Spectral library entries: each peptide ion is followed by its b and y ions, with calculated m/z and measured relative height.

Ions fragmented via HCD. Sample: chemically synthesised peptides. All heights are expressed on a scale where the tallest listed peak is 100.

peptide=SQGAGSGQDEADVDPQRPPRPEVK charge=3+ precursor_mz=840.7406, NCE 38
147.113	1	y(1)
216.098	19	b(2)
246.181	2	y(2)
273.119	20	b(3)
344.156	1	b(4)
401.178	1	b(5)
472.277	4	y(4)
489.796	1	y(8)^2+
602.352	100	y(10)^2+
628.378	1	y(5)
659.865	2	y(11)^2+
709.399	13	y(12)^2+
725.430	1	y(6)
766.913	3	y(13)^2+
802.431	6	y(14)^2+
822.483	15	y(7)
866.952	9	y(15)^2+
917.360	1	b(10)
924.466	7	y(16)^2+
988.495	2	y(17)^2+
1017.006	6	y(18)^2+
1024.973	1	b(20)^2+
1060.522	4	y(19)^2+
1089.033	9	y(20)^2+
1103.424	1	b(12)
1124.551	2	y(21)^2+
1153.062	8	y(22)^2+
1203.696	12	y(10)

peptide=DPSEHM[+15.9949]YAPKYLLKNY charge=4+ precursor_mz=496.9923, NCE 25
182.081	16	y(1)
213.087	18	b(2)
269.155	1	y(4)^2+
283.614	4	b(5)^2+
296.124	6	y(2)
300.119	3	b(3)
325.697	3	y(5)^2+
357.132	3	b(6)^2+
391.506	2	b(10)^3+
407.229	10	y(6)^2+
424.219	10	y(3)
438.663	3	b(7)^2+
445.861	2	b(11)^3+
471.276	1	y(7)^2+
473.916	6	y(11)^3+
474.182	5	b(8)^2+
483.555	2	b(12)^3+
519.603	10	y(12)^3+
519.803	22	y(8)^2+
537.303	22	y(4)
555.321	5	y(9)^2+
562.617	5	y(13)^3+
563.948	3	b(14)^3+
566.221	3	b(5)
586.756	1	b(10)^2+
591.627	100	y(14)^3+
601.963	3	b(15)^3+
623.978	19	y(15)^3+
636.853	7	y(10)^2+
650.387	9	y(5)
668.287	2	b(11)^2+
710.371	5	y(11)^2+
778.900	2	y(12)^2+
781.371	1	b(13)^2+
813.451	5	y(6)
845.419	1	b(14)^2+
876.319	1	b(7)
947.356	4	b(8)

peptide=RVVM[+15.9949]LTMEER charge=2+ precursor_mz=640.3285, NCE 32
175.119	55	y(1)
256.177	2	b(2)
304.162	100	y(2)
355.245	2	b(3)
502.281	2	b(4)
564.245	2	y(4)
615.365	2	b(5)
665.292	3	y(5)
716.412	7	b(6)
778.376	3	y(6)
847.453	6	b(7)
925.412	3	y(7)
976.495	41	b(8)
1105.538	13	b(9)
1123.549	8	y(9)